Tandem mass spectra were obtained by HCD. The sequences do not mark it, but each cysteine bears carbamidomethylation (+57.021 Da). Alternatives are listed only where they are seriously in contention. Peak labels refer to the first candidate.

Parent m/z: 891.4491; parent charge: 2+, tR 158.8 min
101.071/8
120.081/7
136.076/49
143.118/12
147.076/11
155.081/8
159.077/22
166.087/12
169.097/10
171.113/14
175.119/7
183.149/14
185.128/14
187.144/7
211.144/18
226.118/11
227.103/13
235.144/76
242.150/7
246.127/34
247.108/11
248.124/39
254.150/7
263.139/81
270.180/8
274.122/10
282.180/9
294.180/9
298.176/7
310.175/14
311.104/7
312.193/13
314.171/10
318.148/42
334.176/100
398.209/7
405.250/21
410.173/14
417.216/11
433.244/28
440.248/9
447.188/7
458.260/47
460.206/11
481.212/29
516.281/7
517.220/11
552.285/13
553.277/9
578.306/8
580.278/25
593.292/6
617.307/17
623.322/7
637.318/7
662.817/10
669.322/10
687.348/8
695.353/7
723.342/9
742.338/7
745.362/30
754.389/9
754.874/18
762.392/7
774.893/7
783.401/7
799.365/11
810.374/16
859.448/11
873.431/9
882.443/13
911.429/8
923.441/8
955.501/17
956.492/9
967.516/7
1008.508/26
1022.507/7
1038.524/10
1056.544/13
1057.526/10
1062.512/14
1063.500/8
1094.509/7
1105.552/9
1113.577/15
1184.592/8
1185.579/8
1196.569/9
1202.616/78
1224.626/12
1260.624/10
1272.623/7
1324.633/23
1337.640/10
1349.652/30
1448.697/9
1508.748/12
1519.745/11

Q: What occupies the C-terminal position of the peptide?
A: Alanine (A).

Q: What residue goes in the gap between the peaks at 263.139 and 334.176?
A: A residue mass of 71.037, that of alanine (A), matches the observed gap of 71.037.

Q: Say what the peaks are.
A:
| m/z | ion |
|---|---|
| 101.071 | imm(Q) |
| 136.076 | imm(Y) |
| 143.118 | VA-CO internal |
| 147.076 | y2 |
| 159.077 | TG internal |
| 171.113 | VA internal |
| 183.149 | PL-CO internal |
| 211.144 | PL internal |
| 226.118 | QP internal |
| 235.144 | a2 |
| 248.124 | y3 |
| 263.139 | b2 |
| 270.180 | VAV internal |
| 294.180 | PLT-H2O internal |
| 312.193 | PLT internal |
| 318.148 | AVM(+15.99) internal |
| 334.176 | b3 |
| 405.250 | a4 |
| 417.216 | VAVM(+15.99) internal |
| 433.244 | b4 |
| 440.248 | y5-H2O |
| 458.260 | y5 |
| 516.281 | b5-CH4SO |
| 552.285 | a5 |
| 553.277 | y11^2+ |
| 580.278 | b5 |
| 593.292 | y12-NH3^2+ |
| 617.307 | PPHIGD internal |
| 662.817 | b12^2+ |
| 859.448 | prec-CH4SO^2+ |
| 882.443 | prec-H2O^2+ |
| 911.429 | b8 |
| 1008.508 | y10 |
| 1105.552 | y11 |
| 1184.592 | y12-H2O |
| 1185.579 | y12-NH3 |
| 1196.569 | b11 |
| 1202.616 | y12 |
| 1324.633 | b12 |
| 1349.652 | y13 |
| 1448.697 | y14 |
| 1519.745 | y15 |

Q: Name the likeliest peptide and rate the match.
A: YVAVM(+15.99)PPHIGDQPLTGA
Confidence: confident, 99%
Other candidates: none

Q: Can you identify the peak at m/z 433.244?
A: The ion b4 gives the peak at m/z 433.244; it corresponds to the first 4 residues (YVAV), charge 1+.

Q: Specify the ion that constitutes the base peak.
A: Assignment for m/z 334.176: b3, i.e. the first 3 residues (YVA), charge 1+.

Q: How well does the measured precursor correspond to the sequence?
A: The error is +1.0 ppm, given a calculated m/z of 891.4482.